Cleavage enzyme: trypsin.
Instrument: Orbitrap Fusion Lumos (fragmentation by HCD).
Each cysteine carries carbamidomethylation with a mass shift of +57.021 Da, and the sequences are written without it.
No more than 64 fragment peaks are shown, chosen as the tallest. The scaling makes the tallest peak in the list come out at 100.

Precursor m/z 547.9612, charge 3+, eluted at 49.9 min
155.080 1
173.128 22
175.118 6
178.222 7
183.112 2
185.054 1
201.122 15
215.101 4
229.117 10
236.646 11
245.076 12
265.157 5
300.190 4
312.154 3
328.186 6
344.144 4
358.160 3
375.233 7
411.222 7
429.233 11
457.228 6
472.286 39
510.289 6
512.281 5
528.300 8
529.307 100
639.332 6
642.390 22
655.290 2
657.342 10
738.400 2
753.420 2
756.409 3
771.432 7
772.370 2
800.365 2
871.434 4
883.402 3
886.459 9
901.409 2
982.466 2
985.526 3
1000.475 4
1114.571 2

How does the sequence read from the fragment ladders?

Converting the precursor at m/z 547.9612 (3+) to neutral mass gives 1640.862 Da.

Take water plus a proton (19.018) as the start and read the y series from the C-terminus:
y1 175.118: +156.100 = R
y3 375.233: +200.115 = a mass that would fit L/I + S, or T + V
y4 472.286: +97.053 = P
y5 529.307: +57.021 = G
y6 642.390: +113.083 = L/I
y7 771.432: +129.042 = E
y8 886.459: +115.027 = D
y9 985.526: +99.067 = V
y10 1114.571: +129.045 = E
Step from the last y ion to MH+: 527.30 = an unresolved gap

The b ladder begins at 1.007 (a proton) and is read from the N-terminus:
b2 201.122: +200.115 = a mass that would fit L/I + S, or T + V
b3 300.190: +99.068 = V
b4 429.233: +129.043 = E
b5 528.300: +99.067 = V
b6 657.342: +129.042 = E
b7 756.409: +99.067 = V
b8 871.434: +115.025 = D
b9 1000.475: +129.041 = E

Together the steps give <200.115>VEVEVDELGP<200.115>R, with each open stretch written as its mass. L stands for leucine or isoleucine, which have the same mass.

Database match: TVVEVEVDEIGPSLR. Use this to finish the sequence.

200.115 Da is TV, whose residues add up to 200.116.
200.115 Da is SL, whose residues add up to 200.116.
The peptide's calculated mass is 1640.862 Da.

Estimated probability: 99%
Labelled peaks: [(529.307, "y5"), (472.286, "y4"), (173.128, "a2"), (642.390, "y6"), (201.122, "b2"), (245.076, "internal DE"), (429.233, "b4"), (236.646, "y4(2+)"), (657.342, "b6"), (229.117, "internal VE"), (886.459, "y8"), (528.300, "b5"), (411.222, "b4-H2O"), (375.233, "y3"), (771.432, "y7"), (457.228, "internal VEVE"), (175.118, "y1"), (639.332, "b6-H2O"), (510.289, "b5-H2O"), (328.186, "internal VVE"), (512.281, "y5-NH3"), (265.157, "y5(2+)"), (215.101, "internal VD"), (871.434, "b8"), (344.144, "internal EVD"), (300.190, "b3"), (1000.475, "b9"), (985.526, "y9"), (358.160, "internal EVE"), (756.409, "b7"), (738.400, "b7-H2O"), (982.466, "b9-H2O"), (753.420, "y7-H2O"), (1114.571, "y10"), (183.112, "b2-H2O"), (155.080, "internal GP")]